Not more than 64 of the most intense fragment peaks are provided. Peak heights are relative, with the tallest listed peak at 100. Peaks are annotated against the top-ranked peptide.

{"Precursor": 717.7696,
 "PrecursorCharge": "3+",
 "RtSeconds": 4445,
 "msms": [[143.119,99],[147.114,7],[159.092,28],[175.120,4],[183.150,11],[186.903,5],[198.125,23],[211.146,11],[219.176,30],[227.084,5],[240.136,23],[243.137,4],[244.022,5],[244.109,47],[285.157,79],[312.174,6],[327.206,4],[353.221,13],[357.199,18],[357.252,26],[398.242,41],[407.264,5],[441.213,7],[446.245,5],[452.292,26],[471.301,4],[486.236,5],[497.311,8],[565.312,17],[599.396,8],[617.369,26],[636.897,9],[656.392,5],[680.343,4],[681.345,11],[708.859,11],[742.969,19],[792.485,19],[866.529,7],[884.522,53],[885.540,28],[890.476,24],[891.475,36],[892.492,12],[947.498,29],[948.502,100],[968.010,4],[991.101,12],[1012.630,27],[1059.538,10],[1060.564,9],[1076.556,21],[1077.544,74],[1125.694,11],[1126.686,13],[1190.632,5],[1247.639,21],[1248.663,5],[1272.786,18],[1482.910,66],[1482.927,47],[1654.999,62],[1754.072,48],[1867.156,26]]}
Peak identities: 147.114 [y1 +K], 357.252 [y3 +PI], 617.369 [y5 +PY], 884.522 [y8 +PGI], 1012.630 [y9 +K], 1125.694 [y10 +L], 1272.786 [y11 +F], 636.897 [y11^2+], 1482.910 [y13 +PL], 792.485 [y14^2+ +T], 1654.999 [y15 +A], 1754.072 [y16 +V], 1867.156 [y17 +L], 991.101 [y18^2+ +N], 285.157 [b2 +[Carbamidomethyl]-LN], 398.242 [b3 +L], 497.311 [b4 +V], 143.119 [a1], 183.150 [int PL-28], 211.146 [int PL], 327.206 [int NLV], 471.301 [int PLFL], 599.396 [int PLFLK]
Call: [Carbamidomethyl]-LNLVATPLFLKPGIPYPIK
Match confidence: 0.85
Modified residues: carbamidomethylation on the N-terminus
Theoretical neutral mass: 2150.2867 Da
Matched intensity: 47%
Bonds covered: 13 of 18
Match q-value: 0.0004
Source protein: Complement C5 (C5, P01031)
Species: Homo sapiens

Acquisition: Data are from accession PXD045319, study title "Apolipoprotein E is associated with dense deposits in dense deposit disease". In terms of species, the sample is from Homo sapiens. Sample details: material: laser-microdissected glomeruli (FFPE kidney biopsy); clinical group: dense deposit disease. The digestion used trypsin.